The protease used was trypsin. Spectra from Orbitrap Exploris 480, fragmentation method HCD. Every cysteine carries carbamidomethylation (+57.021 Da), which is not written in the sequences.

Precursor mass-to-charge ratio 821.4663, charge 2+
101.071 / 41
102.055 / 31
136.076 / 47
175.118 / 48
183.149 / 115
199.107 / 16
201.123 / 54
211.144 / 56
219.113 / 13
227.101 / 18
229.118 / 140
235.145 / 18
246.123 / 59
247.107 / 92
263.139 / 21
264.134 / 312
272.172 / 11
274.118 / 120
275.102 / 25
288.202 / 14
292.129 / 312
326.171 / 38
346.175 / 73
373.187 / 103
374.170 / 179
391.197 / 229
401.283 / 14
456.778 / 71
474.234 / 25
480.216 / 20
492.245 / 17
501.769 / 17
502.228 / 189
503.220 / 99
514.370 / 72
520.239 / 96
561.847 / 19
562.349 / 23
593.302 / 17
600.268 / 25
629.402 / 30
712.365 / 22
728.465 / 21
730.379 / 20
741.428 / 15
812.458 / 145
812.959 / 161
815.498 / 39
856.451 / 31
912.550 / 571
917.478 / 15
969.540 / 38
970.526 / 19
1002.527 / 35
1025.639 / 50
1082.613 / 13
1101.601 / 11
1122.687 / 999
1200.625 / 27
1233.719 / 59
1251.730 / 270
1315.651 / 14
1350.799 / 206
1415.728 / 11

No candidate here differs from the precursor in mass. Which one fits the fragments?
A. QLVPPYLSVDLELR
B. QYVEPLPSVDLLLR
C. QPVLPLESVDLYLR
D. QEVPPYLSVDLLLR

Candidate B, QYVEPLPSVDLLLR. Number of matched b and y ions: 2 for A, 18 for B, 2 for C and 7 for D.

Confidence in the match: almost certain
Interpreted peaks: [(1122.69, "y10"), (912.55, "y8"), (292.13, "b2"), (264.13, "a2"), (1251.73, "y11"), (391.20, "b3"), (1350.80, "y12"), (502.23, "b4-H2O"), (374.17, "b3-NH3"), (812.96, "prec-H2O^2 isotope"), (812.46, "prec-H2O^2"), (229.12, "int(VE)"), (274.12, "b2-H2O"), (183.15, "int(PL-CO)"), (373.19, "b3-H2O"), (520.24, "b4"), (514.37, "y4"), (456.78, "y8^2"), (1233.72, "y11-H2O"), (211.14, "int(PL)"), (201.12, "int(VE-CO)"), (1025.64, "y9"), (175.12, "y1"), (136.08, "Y immonium"), (101.07, "a1"), (815.50, "y7"), (326.17, "int(VEP)"), (102.06, "E immonium"), (629.40, "y5"), (275.10, "b2-NH3"), (600.27, "b5-NH3"), (562.35, "y10^2 isotope"), (712.37, "b6-H2O"), (263.14, "int(YV)"), (728.47, "y6"), (730.38, "b6"), (561.85, "y10^2"), (235.15, "int(YV-CO)"), (227.10, "int(EP)"), (492.25, "a4"), (199.11, "int(EP-CO)"), (401.28, "y3"), (288.20, "y2")]